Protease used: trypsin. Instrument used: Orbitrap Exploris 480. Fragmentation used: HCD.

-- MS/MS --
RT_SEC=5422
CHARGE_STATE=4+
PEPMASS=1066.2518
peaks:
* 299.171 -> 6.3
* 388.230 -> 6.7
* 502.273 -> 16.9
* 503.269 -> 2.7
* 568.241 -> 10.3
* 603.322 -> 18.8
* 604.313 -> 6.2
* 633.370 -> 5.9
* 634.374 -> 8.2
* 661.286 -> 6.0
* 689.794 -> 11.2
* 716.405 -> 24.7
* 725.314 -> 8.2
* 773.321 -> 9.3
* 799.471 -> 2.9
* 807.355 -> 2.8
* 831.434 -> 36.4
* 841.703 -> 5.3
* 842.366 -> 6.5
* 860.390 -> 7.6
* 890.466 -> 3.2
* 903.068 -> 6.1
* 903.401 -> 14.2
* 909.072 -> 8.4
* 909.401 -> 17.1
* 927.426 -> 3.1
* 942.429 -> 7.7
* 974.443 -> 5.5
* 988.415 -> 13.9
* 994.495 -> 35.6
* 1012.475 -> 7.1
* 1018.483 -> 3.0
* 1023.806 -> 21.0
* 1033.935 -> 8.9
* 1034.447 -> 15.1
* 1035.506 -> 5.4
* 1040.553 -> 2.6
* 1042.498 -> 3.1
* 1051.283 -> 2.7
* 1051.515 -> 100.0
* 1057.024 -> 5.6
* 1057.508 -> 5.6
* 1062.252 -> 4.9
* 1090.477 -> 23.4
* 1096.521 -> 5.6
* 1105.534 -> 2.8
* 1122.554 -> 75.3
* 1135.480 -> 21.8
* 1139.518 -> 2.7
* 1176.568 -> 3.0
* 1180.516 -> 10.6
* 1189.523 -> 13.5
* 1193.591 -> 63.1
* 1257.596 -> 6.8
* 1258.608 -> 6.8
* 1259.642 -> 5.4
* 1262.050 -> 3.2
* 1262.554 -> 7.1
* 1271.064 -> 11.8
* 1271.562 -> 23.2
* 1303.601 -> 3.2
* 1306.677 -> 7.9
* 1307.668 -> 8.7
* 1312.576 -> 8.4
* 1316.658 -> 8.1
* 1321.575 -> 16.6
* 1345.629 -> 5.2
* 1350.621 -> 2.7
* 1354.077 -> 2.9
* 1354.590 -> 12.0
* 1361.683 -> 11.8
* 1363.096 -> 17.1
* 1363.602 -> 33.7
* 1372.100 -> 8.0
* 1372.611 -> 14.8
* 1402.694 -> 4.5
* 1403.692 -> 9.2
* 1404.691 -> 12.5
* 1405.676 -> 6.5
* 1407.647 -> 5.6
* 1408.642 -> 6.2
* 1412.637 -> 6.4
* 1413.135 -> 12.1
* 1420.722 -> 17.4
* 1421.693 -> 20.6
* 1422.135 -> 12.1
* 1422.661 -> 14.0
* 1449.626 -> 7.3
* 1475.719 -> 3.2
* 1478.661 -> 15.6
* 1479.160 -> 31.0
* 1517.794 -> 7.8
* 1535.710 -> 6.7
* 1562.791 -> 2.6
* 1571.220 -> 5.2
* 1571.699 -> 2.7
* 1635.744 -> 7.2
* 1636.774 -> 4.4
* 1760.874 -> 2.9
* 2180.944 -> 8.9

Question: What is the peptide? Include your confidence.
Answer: HVSGNYDSQFWGAYSTEHLPTYTTVNLAAGYDLTNNVR
Certainty: 99%

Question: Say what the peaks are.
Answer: 299.17 int(NLA) | 388.23 y3 | 502.27 y4 | 568.24 b10(2+) | 603.32 y5 | 661.29 b11(2+) | 689.79 b12(2+) | 716.41 y6 | 725.31 b13(2+) | 773.32 b7 | 831.43 y7 | 988.42 b9 | 994.50 y8 | 1023.81 b27(3+) | 1033.94 b18(2+) | 1051.52 y9 | 1090.48 b19(2+) | 1105.53 y10-NH3 | 1122.55 y10 | 1135.48 b10 | 1176.57 y11-NH3 | 1180.52 b21-H2O(2+) | 1189.52 b21(2+) | 1193.59 y11 | 1262.05 b22-H2O(2+) | 1262.55 b22-NH3(2+) | 1271.06 b22(2+) | 1271.56 b22(2+) isotope | 1306.68 y12 | 1312.58 b23-H2O(2+) | 1316.66 y24-H2O(2+) | 1363.10 b24-H2O(2+) | 1363.60 b24-NH3(2+) | 1372.10 b24(2+) | 1372.61 b24(2+) isotope | 1403.69 y13-NH3 | 1404.69 y13-NH3 isotope | 1412.64 b25-H2O(2+) | 1413.14 b25-NH3(2+) | 1420.72 y13 | 1449.63 b13 | 1478.66 b26(2+) | 1479.16 b26(2+) isotope

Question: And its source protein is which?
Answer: TonB-dependent receptor (Pden_1368, A1B1S5), residues 556 to 593.

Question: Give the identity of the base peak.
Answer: For m/z 1051.515, the assignment is y9: the last 9 residues (GYDLTNNVR), charge 1+.

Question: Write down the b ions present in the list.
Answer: b7, b9, b10, b11, b12, b13, b18, b19, b21, b22, b24, b26 and b27.

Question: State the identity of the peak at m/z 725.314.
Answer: The annotation at m/z 725.314 is b13(2+), which stands for the first 13 residues (HVSGNYDSQFWGA), charge 2+.